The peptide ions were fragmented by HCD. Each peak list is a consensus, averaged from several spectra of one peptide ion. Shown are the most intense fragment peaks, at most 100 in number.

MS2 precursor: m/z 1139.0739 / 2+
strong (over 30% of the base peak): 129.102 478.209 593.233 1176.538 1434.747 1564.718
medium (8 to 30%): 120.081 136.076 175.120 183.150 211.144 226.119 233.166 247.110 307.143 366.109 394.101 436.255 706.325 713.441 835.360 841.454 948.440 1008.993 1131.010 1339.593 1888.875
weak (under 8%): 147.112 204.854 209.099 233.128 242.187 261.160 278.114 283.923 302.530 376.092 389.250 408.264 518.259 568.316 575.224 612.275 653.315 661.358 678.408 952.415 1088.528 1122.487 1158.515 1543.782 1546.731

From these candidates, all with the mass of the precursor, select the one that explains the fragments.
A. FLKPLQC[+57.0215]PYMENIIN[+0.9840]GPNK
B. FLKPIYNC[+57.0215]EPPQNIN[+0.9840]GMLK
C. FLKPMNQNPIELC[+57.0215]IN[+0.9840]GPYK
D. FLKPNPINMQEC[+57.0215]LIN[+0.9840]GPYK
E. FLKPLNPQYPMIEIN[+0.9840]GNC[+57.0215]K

Answer: E (FLKPLNPQYPMIEIN[+0.9840]GNC[+57.0215]K). Matched ions (b and y): 5 for A, 5 for B, 6 for C, 5 for D and 15 for E.

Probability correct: 99%
Fragment assignments: y1+ = 147.112, y2+ = 307.143, y4+ = 478.209, y5+ = 593.233, y6+ = 706.325, y7+ = 835.360, y8+ = 948.440, y10+ = 1176.538, y11+ = 1339.593, y13+ = 1564.718, y16+ = 1888.875, y17++ = 1008.993, b2+ = 261.160, b3+ = 389.250, b6+ = 713.441, y1-H2O+ = 129.102, y10-H2O+ = 1158.515, y13-H2O+ = 1546.731, a2+ = 233.166, internal PL-CO = 183.150, internal PL = 211.144, internal PQ = 226.119, internal LK = 242.187, imm. F = 120.081, imm. Y = 136.076